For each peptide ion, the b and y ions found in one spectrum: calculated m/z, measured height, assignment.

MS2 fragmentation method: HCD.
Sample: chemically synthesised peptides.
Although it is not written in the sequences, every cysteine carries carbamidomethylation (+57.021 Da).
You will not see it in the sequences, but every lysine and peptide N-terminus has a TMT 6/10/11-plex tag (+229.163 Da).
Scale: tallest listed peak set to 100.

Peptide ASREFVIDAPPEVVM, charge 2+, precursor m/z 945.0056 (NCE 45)
#1 150.058 (6) <y1>
#2 249.127 (5) <y2>
#3 301.207 (9) <b1>
#4 388.239 (5) <b2>
#5 516.806 (9) <b7++>
#6 544.340 (6) <b3>
#7 574.319 (100) <b8++>
#8 609.838 (15) <b9++>
#9 658.364 (14) <b10++>
#10 671.343 (2) <y6>
#11 673.383 (4) <b4>
#12 706.890 (1) <b11++>
#13 820.451 (7) <b5>
#14 919.520 (9) <b6>
#15 1032.604 (5) <b7>
#16 1147.631 (39) <b8>
#17 1218.668 (4) <b9>

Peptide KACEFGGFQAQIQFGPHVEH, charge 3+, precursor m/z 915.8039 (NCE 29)
#1 156.077 (28) <y1>
#2 285.119 (12) <y2>
#3 294.218 (3) <b1++>
#4 329.736 (3) <b2++>
#5 384.188 (12) <y3>
#6 409.752 (4) <b3++>
#7 474.273 (20) <b4++>
#8 521.247 (7) <y4>
#9 532.270 (1) <y9++>
#10 547.807 (18) <b5++>
#11 576.318 (11) <b6++>
#12 587.428 (3) <b1>
#13 604.829 (21) <b7++>
#14 618.299 (22) <y5>
#15 631.817 (4) <y11++>
#16 675.321 (36) <y6>
#17 678.363 (36) <b8++>
#18 695.847 (3) <y12++>
#19 742.392 (82) <b9++>
#20 769.381 (4) <y13++>
#21 777.911 (61) <b10++>
#22 797.892 (1) <y14++>
#23 822.389 (33) <y7>
#24 826.402 (4) <y15++>
#25 841.940 (100) <b11++>
#26 898.482 (55) <b12++>
#27 899.937 (3) <y16++>
#28 947.538 (5) <b4>
#29 950.448 (18) <y8>
#30 962.511 (42) <b13++>
#31 1036.045 (18) <b14++>
#32 1063.532 (21) <y9>
#33 1064.556 (25) <b15++>
#34 1094.607 (4) <b5>
#35 1151.628 (3) <b6>
#36 1181.612 (11) <b17++>
#37 1191.591 (11) <y10>
#38 1208.650 (3) <b7>
#39 1231.146 (8) <b18++>
#40 1262.628 (16) <y11>
#41 1295.667 (18) <b19++>
#42 1355.718 (5) <b8>
#43 1390.686 (3) <y12>
#44 1554.814 (3) <b10>
#45 1651.798 (3) <y15>

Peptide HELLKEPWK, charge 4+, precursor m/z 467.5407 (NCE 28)
#1 184.118 (3) <b1++>
#2 248.639 (23) <b2++>
#3 281.681 (4) <y2++>
#4 305.182 (46) <b3++>
#5 330.208 (65) <y3++>
#6 360.571 (100) <b5+++>
#7 361.724 (13) <b4++>
#8 367.229 (12) <b1>
#9 376.276 (40) <y1>
#10 403.585 (68) <b6+++>
#11 435.936 (12) <b7+++>
#12 496.272 (15) <b2>
#13 497.962 (1) <b8+++>
#14 540.352 (14) <b5++>
#15 562.355 (13) <y2>
#16 573.358 (16) <y5++>
#17 604.874 (30) <b6++>
#18 609.356 (11) <b3>
#19 629.900 (9) <y6++>
#20 659.408 (23) <y3>
#21 686.442 (1) <y7++>
#22 788.450 (2) <y4>

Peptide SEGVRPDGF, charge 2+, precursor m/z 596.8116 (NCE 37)
#1 166.086 (6) <y1>
#2 223.108 (5) <y2>
#3 317.202 (6) <b1>
#4 338.135 (2) <y3>
#5 379.722 (26) <b5++>
#6 428.248 (1) <b6++>
#7 435.187 (18) <y4>
#8 446.245 (16) <b2>
#9 485.761 (100) <b7++>
#10 503.266 (28) <b3>
#11 514.272 (5) <b8++>
#12 591.289 (2) <y5>
#13 602.335 (28) <b4>
#14 690.357 (2) <y6>
#15 747.378 (18) <y7>
#16 758.436 (3) <b5>
#17 876.421 (6) <y8>

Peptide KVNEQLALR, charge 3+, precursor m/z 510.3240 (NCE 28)
#1 175.119 (68) <y1>
#2 288.203 (47) <y2>
#3 294.218 (21) <b1++>
#4 343.752 (21) <b2++>
#5 359.240 (4) <y3>
#6 400.773 (18) <b3++>
#7 465.295 (34) <b4++>
#8 472.324 (4) <y4>
#9 529.324 (47) <b5++>
#10 585.866 (49) <b6++>
#11 600.383 (15) <y5>
#12 621.385 (100) <b7++>
#13 677.927 (53) <b8++>
#14 729.425 (5) <y6>
#15 843.468 (7) <y7>
#16 942.537 (7) <y8>

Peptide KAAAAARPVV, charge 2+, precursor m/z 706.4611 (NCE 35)
#1 217.155 (2) <y2>
#2 314.207 (16) <y3>
#3 436.292 (14) <b5++>
#4 470.309 (2) <y4>
#5 471.810 (8) <b6++>
#6 541.346 (58) <y5>
#7 549.861 (100) <b7++>
#8 587.428 (17) <b1>
#9 598.387 (2) <b8++>
#10 647.922 (19) <b9++>
#11 658.465 (7) <b2>
#12 683.420 (5) <y7>
#13 729.502 (5) <b3>
#14 754.457 (6) <y8>
#15 800.539 (6) <b4>
#16 825.494 (21) <y9>
#17 871.577 (7) <b5>
#18 942.614 (9) <b6>

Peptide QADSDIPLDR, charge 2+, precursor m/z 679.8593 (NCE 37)
#1 175.119 (100) <y1>
#2 290.146 (6) <y2>
#3 358.229 (31) <b1>
#4 403.230 (2) <y3>
#5 429.266 (10) <b2>
#6 500.283 (30) <y4>
#7 544.293 (35) <b3>
#8 613.367 (93) <y5>
#9 631.325 (5) <b4>
#10 746.352 (100) <b5>
#11 815.426 (22) <y7>
#12 859.436 (23) <b6>
#13 930.453 (4) <y8>
#14 956.489 (1) <b7>
#15 1001.490 (9) <y9>
#16 1069.573 (1) <b8>
#17 1184.600 (8) <b9>

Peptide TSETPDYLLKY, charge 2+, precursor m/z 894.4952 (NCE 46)
#1 331.218 (50) <b1>
#2 418.250 (46) <b2>
#3 539.339 (38) <y2>
#4 547.292 (100) <b3>
#5 621.353 (3) <y8++>
#6 648.340 (49) <b4>
#7 652.423 (18) <y3>
#8 765.507 (9) <y4>
#9 860.420 (90) <b6>
#10 928.570 (7) <y5>
#11 1023.483 (17) <b7>
#12 1136.567 (5) <b8>
#13 1140.650 (3) <y7>
#14 1249.651 (2) <b9>

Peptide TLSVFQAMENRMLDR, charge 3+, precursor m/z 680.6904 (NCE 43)
#1 175.119 (100) <y1>
#2 290.146 (7) <y2>
#3 331.218 (24) <b1>
#4 345.689 (1) <y5++>
#5 402.711 (14) <y6++>
#6 403.230 (9) <y3>
#7 444.302 (20) <b2>
#8 531.334 (62) <b3>
#9 534.270 (10) <y4>
#10 568.271 (2) <y9++>
#11 630.402 (52) <b4>
#12 632.300 (2) <y10++>
#13 705.834 (3) <y11++>
#14 753.900 (2) <b11++>
#15 755.369 (2) <y12++>
#16 777.471 (18) <b5>
#17 798.885 (4) <y13++>
#18 855.427 (4) <y14++>
#19 905.529 (8) <b6>
#20 933.457 (6) <y7>
#21 976.567 (3) <b7>

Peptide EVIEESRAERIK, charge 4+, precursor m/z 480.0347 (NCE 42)
#1 323.234 (15) <y3++>
#2 334.552 (2) <y6+++>
#3 359.213 (85) <b1>
#4 363.563 (64) <y7+++>
#5 376.276 (58) <y1>
#6 387.755 (4) <y4++>
#7 406.577 (16) <y8+++>
#8 423.274 (20) <y5++>
#9 449.591 (2) <y9+++>
#10 458.281 (100) <b2>
#11 476.926 (12) <b10+++>
#12 487.286 (3) <y10+++>
#13 489.360 (19) <y2>
#14 514.621 (2) <b11+++>
#15 520.309 (13) <y11+++>
#16 571.365 (30) <b3>
#17 609.362 (2) <y8++>
#18 636.835 (6) <b9++>
#19 673.883 (5) <y9++>
#20 700.408 (19) <b4>
#21 730.425 (4) <y10++>
#22 779.959 (3) <y11++>
#23 829.450 (8) <b5>

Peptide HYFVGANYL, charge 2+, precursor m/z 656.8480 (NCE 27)
#1 132.102 (2) <y1>
#2 295.165 (27) <y2>
#3 367.229 (10) <b1>
#4 388.718 (11) <b4++>
#5 409.208 (5) <y3>
#6 417.229 (32) <b5++>
#7 452.748 (39) <b6++>
#8 509.769 (100) <b7++>
#9 530.292 (13) <b2>
#10 537.267 (1) <y5>
#11 591.301 (47) <b8++>
#12 636.335 (4) <y6>
#13 677.361 (27) <b3>
#14 776.429 (36) <b4>
#15 833.451 (13) <b5>
#16 904.488 (24) <b6>
#17 1018.531 (38) <b7>

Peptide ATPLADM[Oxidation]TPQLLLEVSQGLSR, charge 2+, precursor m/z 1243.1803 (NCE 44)
#1 175.119 (23) <y1>
#2 262.151 (6) <y2>
#3 301.207 (100) <b1>
#4 402.255 (79) <b2>
#5 432.257 (10) <y4>
#6 499.308 (3) <b3>
#7 560.315 (6) <y5>
#8 612.392 (26) <b4>
#9 647.347 (12) <y6>
#10 683.429 (15) <b5>
#11 746.416 (29) <y7>
#12 798.456 (38) <b6>
#13 875.458 (10) <y8>
#14 945.491 (3) <b7>
#15 988.542 (11) <y9>
#16 1046.539 (3) <b8>
#17 1101.626 (9) <y10>
#18 1214.710 (7) <y11>
#19 1342.769 (3) <y12>
#20 1439.822 (49) <y13>
#21 1497.818 (3) <b12>
#22 1540.869 (4) <y14>
#23 1739.945 (3) <b14>

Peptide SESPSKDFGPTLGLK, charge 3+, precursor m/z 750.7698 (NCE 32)
#1 317.202 (8) <b1>
#2 376.276 (25) <y1>
#3 429.287 (3) <y6++>
#4 446.245 (21) <b2>
#5 457.797 (1) <y7++>
#6 489.360 (7) <y2>
#7 533.277 (15) <b3>
#8 537.813 (9) <b6++>
#9 546.381 (34) <y3>
#10 595.327 (100) <b7++>
#11 659.465 (11) <y4>
#12 668.861 (21) <b8++>
#13 697.372 (32) <b9++>
#14 717.362 (2) <b5>
#15 745.898 (3) <b10++>
#16 760.513 (5) <y5>
#17 767.474 (3) <y10++>
#18 796.422 (15) <b11++>
#19 810.990 (1) <y11++>
#20 852.964 (15) <b12++>
#21 857.566 (17) <y6>
#22 859.516 (18) <y12++>
#23 881.475 (11) <b13++>
#24 903.032 (18) <y13++>
#25 914.587 (20) <y7>
#26 938.017 (9) <b14++>
#27 967.554 (6) <y14++>
#28 1061.656 (26) <y8>
#29 1074.620 (1) <b6>
#30 1176.683 (4) <y9>
#31 1189.646 (4) <b7>
#32 1336.715 (1) <b8>
#33 1393.736 (2) <b9>